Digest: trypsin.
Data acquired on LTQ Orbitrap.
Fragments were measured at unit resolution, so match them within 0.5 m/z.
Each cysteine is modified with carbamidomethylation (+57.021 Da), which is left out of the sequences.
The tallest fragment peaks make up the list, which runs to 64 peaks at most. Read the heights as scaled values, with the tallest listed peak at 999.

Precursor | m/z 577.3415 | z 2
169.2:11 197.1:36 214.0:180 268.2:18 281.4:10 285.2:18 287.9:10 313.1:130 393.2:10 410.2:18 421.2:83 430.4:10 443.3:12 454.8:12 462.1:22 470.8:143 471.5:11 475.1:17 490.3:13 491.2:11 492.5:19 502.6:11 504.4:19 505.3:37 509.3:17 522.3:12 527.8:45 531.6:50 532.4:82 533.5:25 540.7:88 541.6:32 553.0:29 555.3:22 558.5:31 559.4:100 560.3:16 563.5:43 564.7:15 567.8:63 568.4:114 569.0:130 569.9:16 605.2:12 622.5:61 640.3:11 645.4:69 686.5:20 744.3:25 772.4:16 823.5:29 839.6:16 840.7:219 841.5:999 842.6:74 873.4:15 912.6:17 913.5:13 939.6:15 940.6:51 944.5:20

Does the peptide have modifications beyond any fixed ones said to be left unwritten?
Yes. To be listed: a heavy SILAC label on K12.

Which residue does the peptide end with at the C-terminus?
That is lysine (K).

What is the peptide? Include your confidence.
VNVPVIGGHAGK[+6.0201]
Reliability: almost certain

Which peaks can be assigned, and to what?
197.1 b2-NH3+ | 214.0 b2+ | 313.1 b3+ | 421.2 y9++ | 470.8 y10++ | 527.8 y11++ | 532.4 y6+ | 533.5 y6+ 13C | 568.4 prec-H2O++ | 622.5 b6+ | 645.4 y7+ | 744.3 y8+ | 823.5 y9-H2O+ | 841.5 y9+ | 842.6 y9+ 13C | 940.6 y10+

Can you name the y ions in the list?
y6, y7, y8, y9, y10 and y11.

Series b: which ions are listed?
b2, b3 and b6.